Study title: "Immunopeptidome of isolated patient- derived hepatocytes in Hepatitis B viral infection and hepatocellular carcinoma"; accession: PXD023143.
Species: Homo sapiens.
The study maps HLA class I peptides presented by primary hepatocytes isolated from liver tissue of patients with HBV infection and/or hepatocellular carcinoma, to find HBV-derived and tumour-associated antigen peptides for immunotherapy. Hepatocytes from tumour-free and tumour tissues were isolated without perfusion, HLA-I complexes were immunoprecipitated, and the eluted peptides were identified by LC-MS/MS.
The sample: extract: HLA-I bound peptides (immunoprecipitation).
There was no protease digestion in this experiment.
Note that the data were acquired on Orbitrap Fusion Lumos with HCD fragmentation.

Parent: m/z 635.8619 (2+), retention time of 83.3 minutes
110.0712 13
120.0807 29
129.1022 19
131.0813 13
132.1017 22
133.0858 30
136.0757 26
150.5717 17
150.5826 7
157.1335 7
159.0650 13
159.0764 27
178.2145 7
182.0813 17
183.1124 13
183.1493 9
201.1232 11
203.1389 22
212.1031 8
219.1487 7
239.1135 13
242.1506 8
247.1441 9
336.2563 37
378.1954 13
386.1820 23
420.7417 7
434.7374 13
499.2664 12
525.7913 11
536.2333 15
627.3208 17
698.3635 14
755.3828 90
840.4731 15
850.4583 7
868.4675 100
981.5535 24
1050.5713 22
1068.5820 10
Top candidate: THFIQAGLLSAL
Certainty: 99%
Lower-ranked matches: n/a
Elemental formula: C59H95N15O16 | Mass error: +0.9 ppm | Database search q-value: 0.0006
Peak labels: 110.0712 [imm H]; 120.0807 [imm F]; 131.0813 [internal-SA-CO]; 132.1017 [y1+]; 159.0764 [internal-SA]; 183.1124 [internal-LS-H2O]; 201.1232 [internal-LS]; 203.1389 [y2+]; 239.1135 [b2+]; 242.1506 [internal-IQ]; 378.1954 [b7++]; 386.1820 [b3+]; 434.7374 [b8++]; 499.2664 [b4+]; 525.7913 [b10-H2O++]; 627.3208 [b5+]; 698.3635 [b6+]; 755.3828 [b7+]; 840.4731 [a8+]; 850.4583 [b8-H2O+]; 868.4675 [b8+]; 981.5535 [b9+]; 1050.5713 [b10-H2O+]; 1068.5820 [b10+]